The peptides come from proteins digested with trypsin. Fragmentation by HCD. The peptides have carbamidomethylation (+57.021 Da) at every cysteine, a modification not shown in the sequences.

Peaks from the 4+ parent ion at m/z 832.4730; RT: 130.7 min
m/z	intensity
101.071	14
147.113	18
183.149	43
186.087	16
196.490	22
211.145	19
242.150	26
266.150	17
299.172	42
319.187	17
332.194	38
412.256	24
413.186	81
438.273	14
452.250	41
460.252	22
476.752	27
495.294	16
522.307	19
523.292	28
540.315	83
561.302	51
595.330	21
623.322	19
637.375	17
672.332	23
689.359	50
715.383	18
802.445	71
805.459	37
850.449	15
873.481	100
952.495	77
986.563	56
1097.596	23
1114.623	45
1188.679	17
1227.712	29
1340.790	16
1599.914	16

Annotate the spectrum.
147.113 is y(1) +K; 332.194 is y(3) +GQ; 460.252 is y(4) +Q; 561.302 is y(5) +T; 689.359 is y(6) +Q; 802.445 is y(7) +L; 873.481 is y(8) +A; 986.563 is y(9) +L; 1114.623 is y(10) +Q; 1227.712 is y(11) +L; 1340.790 is y(12) +L; 1599.914 is y(15) +STA; 186.087 is b(2) +QG; 299.172 is b(3) +L; 412.256 is b(4) +L; 540.315 is b(6) +GA; 805.459 is b(9) +PPA; 952.495 is b(10) +M(+15.99); 672.332 is y(6)-NH3; 1097.596 is y(10)-NH3; 452.250 is b(5)-NH3; 522.307 is b(6)-H2O; 523.292 is b(6)-NH3; 101.071 is a(1); 183.149 is internal-PL-CO; 211.145 is internal-PL; 242.150 is internal-LQ; 266.150 is internal-APP; 413.186 is internal-PPAM(+15.99); 438.273 is internal-PLLN; 495.294 is internal-PLLNG; 623.322 is internal-PPAM(+15.99)PL

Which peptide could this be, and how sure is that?
QGLLGAPPAM(+15.99)PLLNGPALSTALLQLALQTQGQK
Confidence: 99%

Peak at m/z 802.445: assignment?
m/z 802.445 is identified as y(7), representing the last 7 residues (LQTQGQK), charge 1+.

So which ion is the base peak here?
Peak at m/z 873.481, assigned y(8): the last 8 residues (ALQTQGQK), charge 1+.